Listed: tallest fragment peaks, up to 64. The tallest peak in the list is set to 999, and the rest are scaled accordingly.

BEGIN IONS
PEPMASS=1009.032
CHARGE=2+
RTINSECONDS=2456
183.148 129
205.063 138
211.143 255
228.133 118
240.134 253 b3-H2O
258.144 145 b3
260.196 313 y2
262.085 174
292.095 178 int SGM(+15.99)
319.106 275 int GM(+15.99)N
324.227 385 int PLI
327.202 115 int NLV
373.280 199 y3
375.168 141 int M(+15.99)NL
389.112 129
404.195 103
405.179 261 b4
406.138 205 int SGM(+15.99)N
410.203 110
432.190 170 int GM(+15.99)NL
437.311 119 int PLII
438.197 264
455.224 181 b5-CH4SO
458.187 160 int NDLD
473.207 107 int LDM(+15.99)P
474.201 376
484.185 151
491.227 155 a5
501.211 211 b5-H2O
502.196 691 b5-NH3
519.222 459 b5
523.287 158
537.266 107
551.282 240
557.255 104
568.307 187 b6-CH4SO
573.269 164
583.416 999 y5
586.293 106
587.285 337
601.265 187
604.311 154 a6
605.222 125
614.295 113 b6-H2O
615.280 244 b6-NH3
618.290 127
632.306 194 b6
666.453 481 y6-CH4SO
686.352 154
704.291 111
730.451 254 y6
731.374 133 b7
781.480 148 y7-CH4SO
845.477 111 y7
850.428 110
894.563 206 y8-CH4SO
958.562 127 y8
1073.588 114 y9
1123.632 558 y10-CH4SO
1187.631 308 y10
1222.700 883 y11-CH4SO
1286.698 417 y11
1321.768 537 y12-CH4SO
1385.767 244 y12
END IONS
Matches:
  LSGM(+15.99)NLVVNDLDM(+15.99)PLIIK, confident
Chemical formula: C88H153N21O28S2 | Intensity explained: 74% | Bond coverage: 13 of 17 | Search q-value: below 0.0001 | Protein's organism: Flavobacterium johnsoniae | Neutral mass: 2016.049 Da | Order not shown by the fragments: L1-G3, P14-L15, I17-K18

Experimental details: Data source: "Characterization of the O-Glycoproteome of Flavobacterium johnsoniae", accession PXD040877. The sample derives from Flavobacterium johnsoniae UW101. Recorded for this sample: strain: UW101; material: soluble fraction; extract: SDS-PAGE gel bands, trypsin digest. Enzyme: trypsin. Instrument: Orbitrap Fusion Lumos.